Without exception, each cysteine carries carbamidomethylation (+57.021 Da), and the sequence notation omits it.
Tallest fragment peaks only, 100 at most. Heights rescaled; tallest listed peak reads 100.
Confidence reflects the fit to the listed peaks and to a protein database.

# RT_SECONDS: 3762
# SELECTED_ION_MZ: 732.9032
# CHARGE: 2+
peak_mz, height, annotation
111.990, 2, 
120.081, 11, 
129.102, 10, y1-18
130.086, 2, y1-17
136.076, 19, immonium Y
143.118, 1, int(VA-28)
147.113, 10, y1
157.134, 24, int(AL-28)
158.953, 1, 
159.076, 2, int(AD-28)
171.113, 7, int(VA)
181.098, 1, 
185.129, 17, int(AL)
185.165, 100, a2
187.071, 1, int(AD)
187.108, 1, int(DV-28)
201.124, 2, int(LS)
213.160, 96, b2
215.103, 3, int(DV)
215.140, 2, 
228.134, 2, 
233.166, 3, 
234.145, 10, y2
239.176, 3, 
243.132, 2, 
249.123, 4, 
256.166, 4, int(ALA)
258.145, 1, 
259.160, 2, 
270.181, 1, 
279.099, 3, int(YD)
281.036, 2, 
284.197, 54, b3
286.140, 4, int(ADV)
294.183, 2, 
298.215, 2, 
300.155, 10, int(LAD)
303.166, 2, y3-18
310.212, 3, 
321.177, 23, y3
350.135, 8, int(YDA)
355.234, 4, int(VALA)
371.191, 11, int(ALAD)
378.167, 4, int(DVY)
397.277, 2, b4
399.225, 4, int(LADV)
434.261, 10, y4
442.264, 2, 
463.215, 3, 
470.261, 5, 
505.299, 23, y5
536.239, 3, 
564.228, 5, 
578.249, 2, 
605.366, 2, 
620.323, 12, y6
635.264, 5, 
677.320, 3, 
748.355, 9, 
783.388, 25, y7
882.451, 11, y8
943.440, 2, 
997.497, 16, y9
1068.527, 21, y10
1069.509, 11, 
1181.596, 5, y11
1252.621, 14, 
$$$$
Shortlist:
1) IVALADVYDALSSK: high, 99%
PTMs: none | Elemental formula: C66H109N15O22 | Share of listed intensity explained: 84% | Bonds covered: 12 of 13 | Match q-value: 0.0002 | Residues whose order the peaks leave open: I1-V2

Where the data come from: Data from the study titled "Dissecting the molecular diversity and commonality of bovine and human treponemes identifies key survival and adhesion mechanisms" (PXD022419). Conditions of this sample: organism: Treponema pedis; material: cell pellet. Proteins were subjected to digestion with trypsin. Data acquired on Q Exactive.